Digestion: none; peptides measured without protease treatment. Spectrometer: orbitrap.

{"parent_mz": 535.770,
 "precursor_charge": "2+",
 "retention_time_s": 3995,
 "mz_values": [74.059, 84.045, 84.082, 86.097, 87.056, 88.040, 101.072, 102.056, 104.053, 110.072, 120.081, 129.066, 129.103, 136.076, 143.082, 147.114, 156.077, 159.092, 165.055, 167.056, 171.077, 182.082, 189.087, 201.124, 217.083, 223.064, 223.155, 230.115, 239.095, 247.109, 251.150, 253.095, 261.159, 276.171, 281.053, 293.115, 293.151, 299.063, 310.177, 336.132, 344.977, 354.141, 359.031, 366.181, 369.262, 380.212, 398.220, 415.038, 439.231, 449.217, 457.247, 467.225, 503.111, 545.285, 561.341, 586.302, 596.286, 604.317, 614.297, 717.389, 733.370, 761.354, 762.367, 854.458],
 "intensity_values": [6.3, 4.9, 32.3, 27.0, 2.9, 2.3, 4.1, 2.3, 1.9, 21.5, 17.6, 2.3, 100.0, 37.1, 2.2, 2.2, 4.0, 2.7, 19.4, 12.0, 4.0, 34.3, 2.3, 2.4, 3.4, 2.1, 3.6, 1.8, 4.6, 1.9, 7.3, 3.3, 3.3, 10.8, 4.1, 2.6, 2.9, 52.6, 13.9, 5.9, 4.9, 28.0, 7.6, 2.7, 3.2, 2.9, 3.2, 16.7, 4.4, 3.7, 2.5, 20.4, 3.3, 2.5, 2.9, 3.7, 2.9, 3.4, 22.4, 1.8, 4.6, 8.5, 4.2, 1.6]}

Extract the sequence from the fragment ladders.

Precursor m/z 535.770 at 2+ works out to 1069.525 Da neutral mass.

The y ladder begins at 19.018 (water plus a proton) and is read from the C-terminus:
y1 182.082: +163.064 = Y
y2 310.177: +128.095 = K
y3 457.247: +147.070 = F
y4 604.317: +147.070 = F
y5 717.389: +113.072 = L/I
y6 854.458: +137.069 = H
Whole peptide (MH+) minus the last y ion: 216.07 = maybe C + L/I, or D + T, or E + S; order not shown

b ions, from the N-terminus, starting at a proton (1.007):
b2 217.083: +216.076 = maybe C + L/I, or D + T, or E + S; order not shown
b3 354.141: +137.058 = H
b4 467.225: +113.084 = L/I
b5 614.297: +147.072 = F
b6 761.354: +147.057 = F
The last b ion falls 291.17 short of MH+ minus water, which corresponds to maybe K + Y; order not shown

Reading, N- to C-terminus: [gap 216.076]HLFFKY (unresolved stretches are given as masses). Each L may be isoleucine.

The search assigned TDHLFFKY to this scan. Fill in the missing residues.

- TD: calculated 216.075, observed 216.076
Calculated mass 1069.523 Da; observed 1069.525 Da.

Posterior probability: 99%
Peak assignments:
  182.082 y1
  310.177 y2
  457.247 y3
  604.317 y4
  717.389 y5
  854.458 y6
  217.083 b2
  354.141 b3
  467.225 b4
  614.297 b5
  761.354 b6
  293.151 y2-NH3
  586.302 y4-H2O
  336.132 b3-H2O
  449.217 b4-H2O
  596.286 b5-H2O
  74.059 a1
  189.087 a2
  439.231 a4
  733.370 a6
  223.155 int HL-CO
  251.150 int HL
  253.095 int DH
  261.159 int LF
  276.171 int FK
  366.181 int DHL
  398.220 int HLF
  545.285 int HLFF
  84.082 K-NH3 immonium
  86.097 L/I immonium
  88.040 D immonium
  110.072 H immonium
  120.081 F immonium
  136.076 Y immonium